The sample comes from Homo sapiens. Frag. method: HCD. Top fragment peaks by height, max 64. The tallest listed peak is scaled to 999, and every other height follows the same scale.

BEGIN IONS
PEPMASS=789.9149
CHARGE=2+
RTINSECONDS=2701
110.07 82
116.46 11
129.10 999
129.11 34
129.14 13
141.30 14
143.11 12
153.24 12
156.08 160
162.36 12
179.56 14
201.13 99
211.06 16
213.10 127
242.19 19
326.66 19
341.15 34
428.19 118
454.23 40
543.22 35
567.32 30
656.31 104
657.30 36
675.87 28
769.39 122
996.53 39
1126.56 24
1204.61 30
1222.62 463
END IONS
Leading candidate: DLKPENILLDSQGH
Probability correct: 99%
PTMs: none | Molecular formula: C68H111N19O24 | Calculated monoisotopic mass: 1577.8049 Da | Protein match: Serine/threonine-protein kinase Sgk1 (SGK1, O00141) | Organism: Homo sapiens | Neutral mass: 1577.815 Da | Residues whose order the peaks leave open: D1-L2, P4-E5, N6-I7, S11-Q12
Interpreted peaks: H immonium at 110.07, y1 at 156.08, a2 at 201.13, y2 at 213.10, int. LK at 242.19, y4 at 428.19, int. PENI at 454.23, y5 at 543.22, b10-H2O^2 at 567.32, y6 at 656.31, y12^2 at 675.87, y7 at 769.39, y9 at 996.53, y11-H2O at 1204.61, y11 at 1222.62